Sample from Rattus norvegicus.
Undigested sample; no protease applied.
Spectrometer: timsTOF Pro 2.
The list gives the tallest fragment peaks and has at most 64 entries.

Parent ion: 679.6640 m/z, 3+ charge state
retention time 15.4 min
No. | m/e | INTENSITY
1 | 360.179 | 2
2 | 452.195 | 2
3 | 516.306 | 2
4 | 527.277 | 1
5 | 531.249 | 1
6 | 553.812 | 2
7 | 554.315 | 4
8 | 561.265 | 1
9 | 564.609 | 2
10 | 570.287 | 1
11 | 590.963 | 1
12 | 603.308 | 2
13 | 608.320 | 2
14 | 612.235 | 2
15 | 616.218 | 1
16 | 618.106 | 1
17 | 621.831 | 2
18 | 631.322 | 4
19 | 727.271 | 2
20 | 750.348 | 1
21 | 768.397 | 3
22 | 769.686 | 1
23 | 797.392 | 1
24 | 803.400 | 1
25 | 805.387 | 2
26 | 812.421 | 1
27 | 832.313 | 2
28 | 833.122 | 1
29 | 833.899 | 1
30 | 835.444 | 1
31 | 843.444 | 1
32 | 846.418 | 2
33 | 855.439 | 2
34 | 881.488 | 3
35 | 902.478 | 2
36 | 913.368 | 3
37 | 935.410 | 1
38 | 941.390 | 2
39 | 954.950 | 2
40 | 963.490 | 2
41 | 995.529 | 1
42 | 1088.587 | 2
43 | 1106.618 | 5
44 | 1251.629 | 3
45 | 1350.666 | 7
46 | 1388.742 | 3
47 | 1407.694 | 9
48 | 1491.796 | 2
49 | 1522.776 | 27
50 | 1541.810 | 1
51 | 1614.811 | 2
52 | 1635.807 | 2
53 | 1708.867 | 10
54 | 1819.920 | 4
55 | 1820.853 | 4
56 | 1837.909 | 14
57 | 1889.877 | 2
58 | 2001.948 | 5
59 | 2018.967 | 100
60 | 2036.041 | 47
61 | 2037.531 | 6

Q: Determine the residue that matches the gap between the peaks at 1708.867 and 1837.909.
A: The peaks are 129.042 apart, matching glutamate (E) with residue mass 129.043.

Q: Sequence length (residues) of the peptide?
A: 18 residues long.

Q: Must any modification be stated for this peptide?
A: No, nothing to report.

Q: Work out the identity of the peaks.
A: 1522.776: y14; 1837.909: y16; 1708.867: y15; 1407.694: y13; 1106.618: y10; 1819.920: y16-H2O; 631.322: y6; 1820.853: y16-NH3; 1251.629: b11-H2O; 768.397: y7; 881.488: y8; 913.368: b8-H2O; 553.812: y10^2+; 516.306: y5; 954.950: y17^2+; 832.313: b7; 1088.587: y10-H2O; 612.235: b5-H2O; 846.418: y15-NH3^2+; 727.271: b6-H2O; 570.287: y15^3+

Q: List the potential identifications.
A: QAEWDDSVPKLHDQLAGK, 0.99